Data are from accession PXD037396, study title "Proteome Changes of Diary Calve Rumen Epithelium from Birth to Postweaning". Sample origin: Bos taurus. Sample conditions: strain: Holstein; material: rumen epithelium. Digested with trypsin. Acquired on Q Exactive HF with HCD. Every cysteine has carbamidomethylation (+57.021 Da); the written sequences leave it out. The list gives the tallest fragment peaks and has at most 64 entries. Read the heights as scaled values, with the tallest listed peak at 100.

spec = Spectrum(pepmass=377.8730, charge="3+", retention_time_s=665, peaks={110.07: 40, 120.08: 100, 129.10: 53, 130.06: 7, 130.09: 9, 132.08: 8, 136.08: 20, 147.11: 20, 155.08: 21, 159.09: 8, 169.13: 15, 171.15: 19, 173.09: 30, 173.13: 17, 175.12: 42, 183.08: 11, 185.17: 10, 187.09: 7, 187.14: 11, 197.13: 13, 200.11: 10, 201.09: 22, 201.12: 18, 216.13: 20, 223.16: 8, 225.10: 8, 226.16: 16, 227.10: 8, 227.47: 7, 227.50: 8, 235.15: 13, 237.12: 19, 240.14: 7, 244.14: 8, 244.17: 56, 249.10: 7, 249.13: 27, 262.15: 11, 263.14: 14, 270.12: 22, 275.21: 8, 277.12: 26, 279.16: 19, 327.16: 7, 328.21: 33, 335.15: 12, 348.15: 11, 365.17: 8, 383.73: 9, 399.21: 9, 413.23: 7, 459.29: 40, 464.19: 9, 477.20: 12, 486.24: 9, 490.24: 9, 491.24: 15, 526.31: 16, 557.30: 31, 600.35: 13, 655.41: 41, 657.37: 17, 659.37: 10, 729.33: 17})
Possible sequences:
1) FEAEPVSKPK: 99%
Error: -0.0 ppm; Bonds covered: 6 of 9; From protein: CD2 associated protein (CD2AP, A0A3Q1ME19); Location: 568-577; Organism: Bos taurus
Ions assigned: {"147.11": "y1", "244.17": "y2", "459.29": "y4", "655.41": "y6", "328.21": "y6(2+)", "277.12": "b2", "348.15": "b3", "477.20": "b4", "129.10": "y1-18", "130.09": "y1-17", "226.16": "y2-18", "383.73": "y7-18(2+)", "249.13": "a2", "120.08": "imm(F)"}